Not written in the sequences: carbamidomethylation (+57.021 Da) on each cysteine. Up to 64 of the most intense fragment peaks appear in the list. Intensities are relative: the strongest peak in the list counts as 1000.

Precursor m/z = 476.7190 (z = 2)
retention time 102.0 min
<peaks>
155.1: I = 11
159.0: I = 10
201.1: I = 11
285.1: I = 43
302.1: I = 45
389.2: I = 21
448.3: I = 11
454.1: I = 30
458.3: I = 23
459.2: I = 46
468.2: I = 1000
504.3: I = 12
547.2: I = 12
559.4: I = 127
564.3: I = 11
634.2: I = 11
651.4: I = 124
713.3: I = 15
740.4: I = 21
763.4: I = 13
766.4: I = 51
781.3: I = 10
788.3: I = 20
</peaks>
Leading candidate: WDFDSFK(+8)
Reliability: 99%
Other candidates: -
Intensity explained: 73% | Bonds covered: 4 of 6 | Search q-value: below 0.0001 | Measured neutral mass: 951.423 Da
Assigned peaks:
| m/z | ion |
|---|---|
| 155.1 | y_1+ |
| 389.2 | y_3+ |
| 651.4 | y_5+ |
| 766.4 | y_6+ |
| 564.3 | b_4+ |
| 468.2 | precursor-H2O++ |

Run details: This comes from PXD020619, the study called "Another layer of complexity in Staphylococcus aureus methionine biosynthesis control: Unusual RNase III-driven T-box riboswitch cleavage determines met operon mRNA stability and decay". Sample: Staphylococcus aureus subsp. aureus str. Newman. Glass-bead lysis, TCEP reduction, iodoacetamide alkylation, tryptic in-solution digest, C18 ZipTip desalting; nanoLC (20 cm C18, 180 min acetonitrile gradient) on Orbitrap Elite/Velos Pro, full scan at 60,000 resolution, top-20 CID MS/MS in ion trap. Cleavage enzyme: trypsin. The method of fragmentation was CID. Fragments were measured at unit resolution, so match them within 0.5 m/z.